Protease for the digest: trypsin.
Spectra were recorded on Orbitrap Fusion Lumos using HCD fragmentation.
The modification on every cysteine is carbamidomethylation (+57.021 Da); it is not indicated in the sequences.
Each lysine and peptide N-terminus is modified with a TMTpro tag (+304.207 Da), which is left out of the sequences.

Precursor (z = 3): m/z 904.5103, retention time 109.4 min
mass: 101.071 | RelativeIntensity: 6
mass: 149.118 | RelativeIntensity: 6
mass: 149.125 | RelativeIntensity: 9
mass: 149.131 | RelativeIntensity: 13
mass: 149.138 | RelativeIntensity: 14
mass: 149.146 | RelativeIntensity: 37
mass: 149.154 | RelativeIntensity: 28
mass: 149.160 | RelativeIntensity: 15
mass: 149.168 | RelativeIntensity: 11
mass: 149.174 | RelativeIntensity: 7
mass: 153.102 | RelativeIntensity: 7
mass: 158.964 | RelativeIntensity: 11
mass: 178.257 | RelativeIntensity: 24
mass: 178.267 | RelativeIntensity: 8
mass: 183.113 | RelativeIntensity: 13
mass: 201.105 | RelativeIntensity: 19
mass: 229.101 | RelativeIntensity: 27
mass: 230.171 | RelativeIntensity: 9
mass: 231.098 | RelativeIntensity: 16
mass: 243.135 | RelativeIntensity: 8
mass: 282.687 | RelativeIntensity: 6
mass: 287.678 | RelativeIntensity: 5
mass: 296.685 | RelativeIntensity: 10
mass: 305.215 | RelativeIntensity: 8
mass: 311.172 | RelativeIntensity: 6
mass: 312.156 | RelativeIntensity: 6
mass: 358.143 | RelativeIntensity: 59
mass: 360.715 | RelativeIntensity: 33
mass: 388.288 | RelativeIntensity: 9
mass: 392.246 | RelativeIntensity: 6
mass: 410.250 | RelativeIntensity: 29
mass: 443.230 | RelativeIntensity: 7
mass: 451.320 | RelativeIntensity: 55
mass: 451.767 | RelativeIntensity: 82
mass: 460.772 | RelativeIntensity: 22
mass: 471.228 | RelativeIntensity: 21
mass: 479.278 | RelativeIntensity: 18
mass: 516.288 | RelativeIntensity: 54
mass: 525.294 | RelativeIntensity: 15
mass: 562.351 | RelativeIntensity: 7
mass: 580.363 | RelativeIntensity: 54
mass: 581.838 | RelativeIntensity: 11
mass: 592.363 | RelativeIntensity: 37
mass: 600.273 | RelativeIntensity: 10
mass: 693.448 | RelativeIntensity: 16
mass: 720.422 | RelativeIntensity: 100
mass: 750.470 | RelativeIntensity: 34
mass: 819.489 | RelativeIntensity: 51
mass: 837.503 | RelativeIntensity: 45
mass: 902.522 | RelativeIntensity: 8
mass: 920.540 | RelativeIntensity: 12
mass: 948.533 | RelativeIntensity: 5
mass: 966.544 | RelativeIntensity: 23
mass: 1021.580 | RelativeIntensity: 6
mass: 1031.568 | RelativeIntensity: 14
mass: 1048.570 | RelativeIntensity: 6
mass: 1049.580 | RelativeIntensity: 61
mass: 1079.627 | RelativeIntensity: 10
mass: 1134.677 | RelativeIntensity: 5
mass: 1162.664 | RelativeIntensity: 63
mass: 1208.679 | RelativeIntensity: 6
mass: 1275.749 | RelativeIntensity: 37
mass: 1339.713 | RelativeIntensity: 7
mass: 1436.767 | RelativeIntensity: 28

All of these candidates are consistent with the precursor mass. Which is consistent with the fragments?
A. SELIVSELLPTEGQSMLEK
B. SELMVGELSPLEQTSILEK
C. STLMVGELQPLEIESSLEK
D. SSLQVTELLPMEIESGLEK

Choice D, SSLQVTELLPMEIESGLEK. Compare the matched b and y ions: 4 for A, 4 for B, 4 for C and 19 for D.

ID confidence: secure
Assignments: {"imm. Q": 101.071, "internal-PM-28": 201.105, "internal-PM": 229.101, "internal-TE": 231.098, "internal-EL": 243.135, "whole tag": 305.215, "internal-PME": 358.143, "b1": 392.246, "y5-18(2+)": 410.250, "y1": 451.320, "internal-LPME": 471.228, "b2": 479.278, "y2-18": 562.351, "y2": 580.363, "b3": 592.363, "internal-PMEIE": 600.273, "y3": 693.448, "b4": 720.422, "y4": 750.470, "b5": 819.489, "y5": 837.503, "b6-18": 902.522, "b6": 920.540, "y6-18": 948.533, "y6": 966.544, "a7": 1021.580, "b7-18": 1031.568, "b7": 1049.580, "y7": 1079.627, "a8": 1134.677, "b8": 1162.664, "y8": 1208.679, "b9": 1275.749, "y9": 1339.713, "y10": 1436.767}